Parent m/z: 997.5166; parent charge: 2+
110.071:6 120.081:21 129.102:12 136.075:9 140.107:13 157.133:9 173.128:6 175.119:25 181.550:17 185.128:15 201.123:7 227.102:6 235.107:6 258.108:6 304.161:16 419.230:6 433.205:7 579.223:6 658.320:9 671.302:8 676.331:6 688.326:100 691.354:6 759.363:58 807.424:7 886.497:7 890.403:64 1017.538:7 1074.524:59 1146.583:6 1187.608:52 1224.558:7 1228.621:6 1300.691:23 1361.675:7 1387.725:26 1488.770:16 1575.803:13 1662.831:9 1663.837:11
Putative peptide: IAFSSTSLLK[Propionyl]MAPSAEER (90%)
PTMs: propionylation on K10
Formula: C87H144N22O29S
Calculated monoisotopic mass: 1993.0190 Da
Error: -0.2 ppm
Intensity explained: 82%
Cleavages seen: 14 of 17
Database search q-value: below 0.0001
Protein: Acyl-coenzyme A thioesterase 9, mitochondrial (ACOT9, Q9Y305)
Residues: 241-258
Organism: Homo sapiens
Residues whose order the peaks leave open: I1-A2, P13-A15
Peak assignments:
y6+	688.326
y8+	890.403
y9+	1074.524
y7+	759.363
y10+	1187.608
y12+	1387.725
y1+	175.119
y11+	1300.691
imm(F)	120.081
y13+	1488.770
y2+	304.161
b2+	185.128
y14+	1575.803
y15+ 13C	1663.837
a2+	157.133
y15+	1662.831
y6-NH3+	671.302
y3+	433.205
int SL	201.123
b8+	807.424
int SL-CO	173.128
b7-H2O+	676.331
b4+	419.230
int FS	235.107

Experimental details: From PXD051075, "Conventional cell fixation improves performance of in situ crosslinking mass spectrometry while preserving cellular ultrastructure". The study covers Escherichia coli and Homo sapiens. The sample: strain: A549; material: cells; treatment: no fixation; dose: 1 mM labeling reagent; time: 30 min labeling; medium: Ham's F-12K with 10% FBS. Digestion enzyme: trypsin. Spectra were acquired by HCD fragmentation; the instrument was Orbitrap Eclipse.